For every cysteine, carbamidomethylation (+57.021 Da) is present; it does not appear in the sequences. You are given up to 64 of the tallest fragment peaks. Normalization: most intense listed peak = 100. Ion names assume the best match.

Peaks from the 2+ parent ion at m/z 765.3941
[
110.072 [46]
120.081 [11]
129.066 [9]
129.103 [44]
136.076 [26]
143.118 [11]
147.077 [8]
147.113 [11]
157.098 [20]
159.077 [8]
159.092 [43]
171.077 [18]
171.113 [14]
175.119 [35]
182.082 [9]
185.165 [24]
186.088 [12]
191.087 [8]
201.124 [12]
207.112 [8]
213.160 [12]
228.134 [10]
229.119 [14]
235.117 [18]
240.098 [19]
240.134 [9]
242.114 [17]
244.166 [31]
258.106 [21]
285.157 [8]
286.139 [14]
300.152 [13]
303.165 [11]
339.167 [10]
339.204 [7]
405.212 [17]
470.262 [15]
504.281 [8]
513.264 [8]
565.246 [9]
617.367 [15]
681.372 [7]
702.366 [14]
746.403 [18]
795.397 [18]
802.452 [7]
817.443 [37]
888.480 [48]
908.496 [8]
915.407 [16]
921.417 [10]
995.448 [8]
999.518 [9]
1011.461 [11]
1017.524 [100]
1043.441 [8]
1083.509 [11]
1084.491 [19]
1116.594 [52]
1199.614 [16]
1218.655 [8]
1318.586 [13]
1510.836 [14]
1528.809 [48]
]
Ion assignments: y1 175.119 | y3 405.212 | y4 504.281 | y5 617.367 | y6 746.403 | y7 817.443 | y8 888.480 | y9 1017.524 | y10 1116.594 | b2 157.098 | b3 286.139 | b5 513.264 | y9-H2O 999.518 | a2 129.103
Match: GVEQVEAAELVTER
Conf.: 99%
Also possible: none
Formula: C64H108N18O25 | Backbone bonds with an ion: 11 of 13 | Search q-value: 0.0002 | Organism: Streptomyces rimosus | Stretches of unproven order: G1-V2, T12-E13

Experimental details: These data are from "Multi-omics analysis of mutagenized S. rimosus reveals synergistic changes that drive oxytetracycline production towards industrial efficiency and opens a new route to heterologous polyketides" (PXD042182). organism=Streptomyces rimosus subsp. rimosus. Recorded for this sample: material: cells. The proteins underwent trypsin digestion. Acquired on Q Exactive HF. Where isotope peaks gave a fragment's charge, it was converted to its singly charged m/z.